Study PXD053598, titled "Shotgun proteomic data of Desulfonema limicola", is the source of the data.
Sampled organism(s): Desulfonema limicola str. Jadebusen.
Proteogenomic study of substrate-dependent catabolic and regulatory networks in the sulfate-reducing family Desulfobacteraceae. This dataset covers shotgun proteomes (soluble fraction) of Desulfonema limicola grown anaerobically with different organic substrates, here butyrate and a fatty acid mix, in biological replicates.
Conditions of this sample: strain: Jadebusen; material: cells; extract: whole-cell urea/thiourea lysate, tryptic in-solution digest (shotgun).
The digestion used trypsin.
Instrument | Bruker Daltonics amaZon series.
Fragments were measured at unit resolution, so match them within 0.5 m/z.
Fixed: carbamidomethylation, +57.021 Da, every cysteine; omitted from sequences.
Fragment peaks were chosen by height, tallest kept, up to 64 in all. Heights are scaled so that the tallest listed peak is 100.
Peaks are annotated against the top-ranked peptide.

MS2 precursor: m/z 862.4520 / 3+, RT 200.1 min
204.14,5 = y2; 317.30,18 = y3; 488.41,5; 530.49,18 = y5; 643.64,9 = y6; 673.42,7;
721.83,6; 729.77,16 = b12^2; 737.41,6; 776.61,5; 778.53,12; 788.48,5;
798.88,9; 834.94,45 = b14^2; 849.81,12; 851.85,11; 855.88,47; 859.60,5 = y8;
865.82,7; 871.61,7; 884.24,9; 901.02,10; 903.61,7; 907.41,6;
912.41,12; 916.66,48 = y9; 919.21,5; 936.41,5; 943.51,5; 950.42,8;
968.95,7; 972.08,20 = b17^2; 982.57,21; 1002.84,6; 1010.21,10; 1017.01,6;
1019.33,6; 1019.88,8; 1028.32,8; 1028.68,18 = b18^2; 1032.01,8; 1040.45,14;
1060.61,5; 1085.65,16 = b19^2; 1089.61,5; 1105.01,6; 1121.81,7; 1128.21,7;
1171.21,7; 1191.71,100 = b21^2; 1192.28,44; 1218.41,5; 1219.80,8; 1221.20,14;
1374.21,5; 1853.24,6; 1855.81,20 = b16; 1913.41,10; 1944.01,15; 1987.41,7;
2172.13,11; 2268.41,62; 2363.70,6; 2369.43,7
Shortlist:
  DVLRPLGEN[+0.9840]EFWVIGESLNVIGK [medium]
Measured neutral mass: 2584.334 Da